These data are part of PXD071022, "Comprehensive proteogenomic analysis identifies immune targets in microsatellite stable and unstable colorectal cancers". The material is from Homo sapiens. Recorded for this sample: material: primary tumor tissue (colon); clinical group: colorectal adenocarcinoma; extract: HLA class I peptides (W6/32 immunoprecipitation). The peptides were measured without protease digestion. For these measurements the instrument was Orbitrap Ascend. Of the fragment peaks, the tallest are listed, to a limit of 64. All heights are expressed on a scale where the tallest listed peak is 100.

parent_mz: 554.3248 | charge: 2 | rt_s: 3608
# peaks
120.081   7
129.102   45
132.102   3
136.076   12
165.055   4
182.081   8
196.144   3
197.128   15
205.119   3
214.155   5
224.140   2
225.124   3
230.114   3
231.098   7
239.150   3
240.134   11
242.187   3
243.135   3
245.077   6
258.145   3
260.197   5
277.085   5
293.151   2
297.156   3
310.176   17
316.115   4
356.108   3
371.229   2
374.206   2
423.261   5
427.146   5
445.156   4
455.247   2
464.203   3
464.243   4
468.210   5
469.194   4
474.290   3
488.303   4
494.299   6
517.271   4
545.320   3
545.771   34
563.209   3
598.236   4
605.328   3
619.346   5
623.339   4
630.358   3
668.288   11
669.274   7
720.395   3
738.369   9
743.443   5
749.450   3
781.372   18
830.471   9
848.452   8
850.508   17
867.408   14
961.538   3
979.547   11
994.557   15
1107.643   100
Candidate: KETFLTQKL (0.99)
Molecular formula: C51H86N12O15
Mass error: +1.3 ppm
Intensity explained: 38%
Bond coverage: 7 of 8
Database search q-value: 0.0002
Species: Homo sapiens
Order taken from the database: F4-L5
Peak identities:
132.102 → y_1 +L
260.197 → y_2 +K
749.450 → y_6
850.508 → y_7 +T
979.547 → y_8 +E
258.145 → b_2 +KE
619.346 → b_5 +TFL
310.176 → b_5(2+)
720.395 → b_6 +T
848.452 → b_7 +Q
242.187 → y_2-H2O
371.229 → y_3-NH3
961.538 → y_8-H2O
240.134 → b_2-H2O
545.320 → parent-H2O(2+)
1107.643 → parent
120.081 → immonium F
Likely interfering peptide: QLEDEALKY, charge 2, m/z 554.78; its peaks: y_1 182.081, y_3 423.261, y_4 494.299, y_5 623.339, y_6 738.369, y_7 867.408